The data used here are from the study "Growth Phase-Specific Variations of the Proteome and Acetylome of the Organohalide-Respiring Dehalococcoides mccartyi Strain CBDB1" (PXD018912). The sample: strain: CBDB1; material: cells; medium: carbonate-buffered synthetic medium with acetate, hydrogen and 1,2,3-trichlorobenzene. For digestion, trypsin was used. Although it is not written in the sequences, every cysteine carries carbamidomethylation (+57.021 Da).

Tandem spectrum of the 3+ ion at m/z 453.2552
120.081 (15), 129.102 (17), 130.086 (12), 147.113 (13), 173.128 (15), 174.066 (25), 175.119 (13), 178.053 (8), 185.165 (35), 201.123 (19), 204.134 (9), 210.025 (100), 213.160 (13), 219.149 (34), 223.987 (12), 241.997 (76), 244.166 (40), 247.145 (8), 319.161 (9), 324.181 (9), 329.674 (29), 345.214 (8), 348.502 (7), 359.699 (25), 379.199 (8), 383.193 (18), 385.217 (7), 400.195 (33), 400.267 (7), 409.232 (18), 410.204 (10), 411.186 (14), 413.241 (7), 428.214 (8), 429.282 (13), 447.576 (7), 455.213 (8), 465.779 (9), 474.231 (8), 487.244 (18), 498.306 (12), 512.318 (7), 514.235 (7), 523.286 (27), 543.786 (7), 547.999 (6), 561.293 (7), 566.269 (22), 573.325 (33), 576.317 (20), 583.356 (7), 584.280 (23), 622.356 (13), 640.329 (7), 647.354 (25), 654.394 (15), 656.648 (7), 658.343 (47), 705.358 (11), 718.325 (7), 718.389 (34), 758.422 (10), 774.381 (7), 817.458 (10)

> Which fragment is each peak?
y1+ 147.11, y2+ 244.17, y4+ 429.28, y5+ 576.32, y6+ 647.35, y6++ 324.18, y7+ 718.39, y7++ 359.70, y8+ 817.46, y8++ 409.23, y9++ 465.78, b4+ 428.21, y1-H2O+ 129.10, y1-NH3+ 130.09, y5-CH4SO+ 512.32, y6-CH4SO+ 583.36, y7-CH4SO+ 654.39, b4-H2O+ 410.20, b4-NH3+ 411.19, b5-H2O+ 523.29, b6-H2O+ 622.36, precursor-NH3+++ 447.58, internal ADIL 413.24

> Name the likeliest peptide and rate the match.
QADILVAAM[Oxidation]GKPK
Confidence: 99%

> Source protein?
Bifunctional protein FolD (folD, Q3ZX43), residues 206 to 218.

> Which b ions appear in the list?
b4.

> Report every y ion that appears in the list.
y1, y2, y4, y5, y6, y7, y8 and y9.

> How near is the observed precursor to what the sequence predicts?
The calculated value is m/z 453.2551, and the resulting error is +0.2 ppm.